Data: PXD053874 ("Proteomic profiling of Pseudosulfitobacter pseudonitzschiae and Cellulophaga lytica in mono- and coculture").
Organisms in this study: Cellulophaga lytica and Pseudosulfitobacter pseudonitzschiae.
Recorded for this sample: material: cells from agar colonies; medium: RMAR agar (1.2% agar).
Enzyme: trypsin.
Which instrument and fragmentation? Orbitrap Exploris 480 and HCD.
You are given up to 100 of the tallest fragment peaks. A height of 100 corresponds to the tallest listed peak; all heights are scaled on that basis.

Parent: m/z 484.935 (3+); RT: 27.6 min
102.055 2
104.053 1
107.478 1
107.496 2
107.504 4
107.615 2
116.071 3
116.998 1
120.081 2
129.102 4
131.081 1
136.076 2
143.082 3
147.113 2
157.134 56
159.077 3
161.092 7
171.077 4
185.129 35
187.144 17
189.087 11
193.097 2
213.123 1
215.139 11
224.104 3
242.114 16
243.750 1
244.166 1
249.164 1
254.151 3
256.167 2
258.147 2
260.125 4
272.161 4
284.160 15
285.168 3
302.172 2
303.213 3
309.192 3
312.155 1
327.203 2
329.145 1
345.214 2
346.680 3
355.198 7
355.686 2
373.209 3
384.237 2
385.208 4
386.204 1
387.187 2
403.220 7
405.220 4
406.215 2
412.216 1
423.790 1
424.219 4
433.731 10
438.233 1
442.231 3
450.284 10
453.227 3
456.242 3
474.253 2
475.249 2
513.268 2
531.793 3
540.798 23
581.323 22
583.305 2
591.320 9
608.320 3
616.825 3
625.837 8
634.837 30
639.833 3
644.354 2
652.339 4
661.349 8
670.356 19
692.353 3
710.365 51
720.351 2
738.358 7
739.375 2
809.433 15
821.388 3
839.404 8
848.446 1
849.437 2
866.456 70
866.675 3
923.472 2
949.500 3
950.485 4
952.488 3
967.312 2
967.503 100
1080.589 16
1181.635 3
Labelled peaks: 147.11 y1 +K, 303.21 y2 +R, 450.28 y3 +F, 581.32 y4 +M, 710.37 y5 +E, 355.69 y5^2+, 809.43 y6 +V, 405.22 y6^2+, 866.46 y7 +G, 433.73 y7^2+, 967.50 y8 +T, 1080.59 y9 +I, 540.80 y9^2+, 1181.64 y10 +T, 591.32 y10^2+, 634.84 y11^2+ +S, 670.36 y12^2+ +A, 185.13 b2 +LA, 272.16 b3 +S, 373.21 b4 +T, 129.10 y1-H2O, 692.35 y5-H2O, 346.68 y5-H2O^2+, 848.45 y7-H2O, 849.44 y7-NH3, 949.50 y8-H2O, 950.49 y8-NH3, 475.25 y8-H2O^2+, 531.79 y9-H2O^2+, 625.84 y11-H2O^2+, 661.35 y12-H2O^2+, 254.15 b3-H2O, 355.20 b4-H2O, 157.13 a2, 244.17 a3, 345.21 a4, 131.08 AS-CO internal, 159.08 AS internal, 161.09 ST-CO internal, 171.08 ST-H2O internal, 187.14 TI-CO internal, 189.09 ST internal, 215.14 TI internal, 242.11 AST-H2O internal, 258.15 TGV internal, 260.13 AST internal, 284.16 STI-H2O internal, 302.17 STI internal, 387.19 TGVE internal, 403.22 STIT internal, 102.06 imm E, 104.05 imm M, 120.08 imm F
Leading candidate: LASTITGVEMFRK, probability 99%
Monoisotopic mass: 1451.7806 Da; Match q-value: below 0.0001; Species: Cellulophaga lytica